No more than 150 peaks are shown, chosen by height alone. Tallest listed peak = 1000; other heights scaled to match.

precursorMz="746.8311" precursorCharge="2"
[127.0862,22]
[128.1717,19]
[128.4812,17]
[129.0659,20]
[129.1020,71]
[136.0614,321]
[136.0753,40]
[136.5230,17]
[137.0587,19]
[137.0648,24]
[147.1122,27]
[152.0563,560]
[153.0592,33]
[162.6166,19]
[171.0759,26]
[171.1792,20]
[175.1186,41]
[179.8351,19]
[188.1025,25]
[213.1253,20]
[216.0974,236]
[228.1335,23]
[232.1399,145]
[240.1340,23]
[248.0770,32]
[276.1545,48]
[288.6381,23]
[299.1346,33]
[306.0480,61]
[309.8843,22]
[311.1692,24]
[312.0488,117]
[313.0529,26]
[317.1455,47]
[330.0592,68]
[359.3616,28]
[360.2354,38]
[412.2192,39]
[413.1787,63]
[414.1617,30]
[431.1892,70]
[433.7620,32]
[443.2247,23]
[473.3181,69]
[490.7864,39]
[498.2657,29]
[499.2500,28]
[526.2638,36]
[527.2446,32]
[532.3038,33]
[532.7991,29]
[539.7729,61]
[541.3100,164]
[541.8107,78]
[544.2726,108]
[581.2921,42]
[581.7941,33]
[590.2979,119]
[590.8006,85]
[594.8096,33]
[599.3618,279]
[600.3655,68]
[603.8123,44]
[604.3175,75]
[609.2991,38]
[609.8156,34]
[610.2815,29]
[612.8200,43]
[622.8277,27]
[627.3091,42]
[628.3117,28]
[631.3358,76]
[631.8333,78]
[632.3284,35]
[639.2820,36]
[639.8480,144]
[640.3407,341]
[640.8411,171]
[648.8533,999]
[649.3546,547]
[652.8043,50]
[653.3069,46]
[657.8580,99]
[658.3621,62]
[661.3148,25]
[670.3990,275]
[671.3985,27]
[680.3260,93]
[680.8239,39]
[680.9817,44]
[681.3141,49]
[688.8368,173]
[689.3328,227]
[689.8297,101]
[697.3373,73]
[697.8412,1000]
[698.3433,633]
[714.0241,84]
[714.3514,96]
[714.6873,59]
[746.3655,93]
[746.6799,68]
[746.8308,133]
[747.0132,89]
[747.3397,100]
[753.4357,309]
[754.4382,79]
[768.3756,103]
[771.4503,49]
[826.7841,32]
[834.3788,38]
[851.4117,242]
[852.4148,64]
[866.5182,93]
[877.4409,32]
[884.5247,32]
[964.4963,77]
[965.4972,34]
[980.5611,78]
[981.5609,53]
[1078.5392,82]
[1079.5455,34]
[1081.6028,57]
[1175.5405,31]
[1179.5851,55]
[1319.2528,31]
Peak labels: y1 = 175.1186 | y2 = 232.1399 | y3 = 360.2354 | y4 = 473.3181 | y6 = 697.3373 | y7 = 768.3756 | y11^2 = 639.2820 | b2 = 216.0974 | b3 = 317.1455 | b4 = 431.1892 | b5 = 544.2726 | y6-98 = 599.3618 | y7-98 = 670.3990 | y8-98 = 851.4117 | y9-98 = 964.4963 | y10-98 = 1078.5392 | y10-98^2 = 539.7729 | y11-98 = 1179.5851 | y11-98^2 = 590.2979 | b3-18 = 299.1346 | b4-18 = 413.1787 | b4-17 = 414.1617 | b5-18 = 526.2638 | b5-17 = 527.2446 | b6-98 = 627.3091 | a2 = 188.1025 | precursor-98^2 = 697.8412 | precursor^2 = 746.8308 | int. AG = 129.0659 | int. NL = 228.1335 | int. NTNL = 443.2247 | y11-98^2+i = 590.8006 | y6-98+i = 600.3655 | b6-98+i = 628.3117 | y7-98+i = 671.3985 | precursor-98^2+i = 698.3433 | precursor^2+i = 747.3397 | y8-98+i = 852.4148 | y9-98+i = 965.4972 | y10-98+i = 1079.5455
Proposed peptide: TNTNLT[Phospho]AGS[Phospho]LKGR
P(correct): 99%
Molecular formula: C54H99N19O26P2
Matched intensity: 39%
Bonds covered: 10 of 12
Order not fixed by the main ion series: T1-N2, G8-S9

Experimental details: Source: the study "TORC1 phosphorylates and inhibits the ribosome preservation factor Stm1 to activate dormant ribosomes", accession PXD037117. Species listed for the study: Saccharomyces cerevisiae and Homo sapiens. Sample conditions: extract: phosphopeptides (Fe(III)-IMAC enrichment). The mass spectrometer used for acquisition was Orbitrap Fusion Lumos.